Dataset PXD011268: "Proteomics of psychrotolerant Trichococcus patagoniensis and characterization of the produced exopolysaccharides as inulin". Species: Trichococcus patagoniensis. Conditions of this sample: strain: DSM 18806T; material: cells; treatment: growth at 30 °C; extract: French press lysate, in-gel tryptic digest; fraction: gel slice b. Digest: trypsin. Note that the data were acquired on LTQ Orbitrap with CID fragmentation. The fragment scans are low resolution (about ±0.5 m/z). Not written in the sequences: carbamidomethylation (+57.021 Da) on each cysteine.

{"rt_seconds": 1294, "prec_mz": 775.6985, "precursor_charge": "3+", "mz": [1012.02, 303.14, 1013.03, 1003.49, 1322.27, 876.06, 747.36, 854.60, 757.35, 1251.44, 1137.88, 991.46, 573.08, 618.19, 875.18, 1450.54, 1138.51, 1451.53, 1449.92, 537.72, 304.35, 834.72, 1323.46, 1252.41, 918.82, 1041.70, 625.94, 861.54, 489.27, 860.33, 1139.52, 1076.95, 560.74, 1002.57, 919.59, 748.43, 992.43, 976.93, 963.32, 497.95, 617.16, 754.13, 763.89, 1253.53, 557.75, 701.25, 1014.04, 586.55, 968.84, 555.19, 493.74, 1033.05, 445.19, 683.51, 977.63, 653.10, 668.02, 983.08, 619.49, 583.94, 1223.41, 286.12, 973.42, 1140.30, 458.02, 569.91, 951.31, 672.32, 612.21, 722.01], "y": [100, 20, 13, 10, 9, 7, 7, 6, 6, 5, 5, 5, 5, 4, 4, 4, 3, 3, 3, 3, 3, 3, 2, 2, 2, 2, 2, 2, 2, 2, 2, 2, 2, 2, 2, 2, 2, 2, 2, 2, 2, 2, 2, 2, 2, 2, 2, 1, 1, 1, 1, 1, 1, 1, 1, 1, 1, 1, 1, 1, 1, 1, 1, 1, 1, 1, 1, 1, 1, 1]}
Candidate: ATAESDREMFLAQKEEADQR
Conf.: 99%
Modifications: none | Calculated monoisotopic mass: 2324.0703 Da | Precursor error: +1.5 ppm | Intensity explained: 70% | Cleavages seen: 13 of 19 | Protein: Peptidoglycan hydrolase CwlO-like protein (C8U37_10364, A0A2T5IPG4) | Residues: 208-227 | Order taken from the database: A1-T2, E4-D6, R7-E8, A17-D18, Q19-R20
Matched peaks:
| m/z | ion |
|---|---|
| 1012.02 | b_18++ |
| 303.14 | y_2+ |
| 1003.49 | y_8+ |
| 1322.27 | b_12+ |
| 876.06 | y_14++ |
| 747.36 | y_6+ |
| 854.60 | b_15++ |
| 1251.44 | b_11+ |
| 991.46 | b_9+ |
| 618.19 | y_5+ |
| 875.18 | y_7+ |
| 1450.54 | b_13+ |
| 1138.51 | b_10+ |
| 1451.53 | b_13+ iso1 |
| 537.72 | y_9++ |
| 1323.46 | b_12+ iso1 |
| 1252.41 | b_11+ iso1 |
| 918.82 | b_16++ |
| 1041.70 | y_17++ |
| 489.27 | y_4+ |
| 860.33 | b_8+ |
| 1139.52 | b_10+ iso1 |
| 1076.95 | y_18++ |
| 560.74 | b_10-H2O++ |
| 748.43 | y_6+ iso1 |
| 992.43 | b_9+ iso1 |